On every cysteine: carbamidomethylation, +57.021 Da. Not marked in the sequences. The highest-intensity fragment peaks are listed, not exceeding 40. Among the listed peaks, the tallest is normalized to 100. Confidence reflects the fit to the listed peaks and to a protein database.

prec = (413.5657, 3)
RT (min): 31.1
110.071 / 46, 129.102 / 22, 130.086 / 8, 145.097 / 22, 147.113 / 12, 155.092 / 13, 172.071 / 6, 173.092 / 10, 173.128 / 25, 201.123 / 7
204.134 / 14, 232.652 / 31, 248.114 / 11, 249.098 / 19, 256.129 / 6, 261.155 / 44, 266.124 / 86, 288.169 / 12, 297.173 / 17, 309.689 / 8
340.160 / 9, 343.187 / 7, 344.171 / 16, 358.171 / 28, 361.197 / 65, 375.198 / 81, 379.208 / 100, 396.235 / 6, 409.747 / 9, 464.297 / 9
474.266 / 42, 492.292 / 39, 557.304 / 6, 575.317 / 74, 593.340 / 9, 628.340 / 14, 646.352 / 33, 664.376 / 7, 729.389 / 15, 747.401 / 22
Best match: HQLITATVNGGK
Confidence: 0.99
Chemical formula: C53H91N17O17; Mass error: -2.1 ppm; Share of listed intensity explained: 90%; Stretches of unproven order: H1-Q2
Interpreted peaks:
mz,ion
147.113,y1
204.134,y2
261.155,y3
375.198,y4
474.266,y5
575.317,y6
646.352,y7
747.401,y8
266.124,b2
379.208,b3
492.292,b4
593.340,b5
297.173,b5 2+
664.376,b6
129.102,y1-H2O
130.086,y1-NH3
358.171,y4-NH3
557.304,y6-H2O
628.340,y7-H2O
729.389,y8-H2O
248.114,b2-H2O
249.098,b2-NH3
361.197,b3-H2O
288.169,b5-H2O 2+
464.297,a4
145.097,TA-CO internal
172.071,NG internal
173.092,TA internal
173.128,TV-CO internal
201.123,TV internal
110.071,immonium H

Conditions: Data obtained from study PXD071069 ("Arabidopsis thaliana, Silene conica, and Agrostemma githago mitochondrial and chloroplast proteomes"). Conditions of this sample: organism: Arabidopsis thaliana; strain: Col-0; material: purified chloroplasts from rosette leaves; time: about 9 weeks after sowing; medium: potting mix, short day (10 h light); extract: PreOmics iST lysis, S-trap tryptic digest. Protease for the digest: trypsin. Spectra were recorded on Q Exactive HF using HCD fragmentation.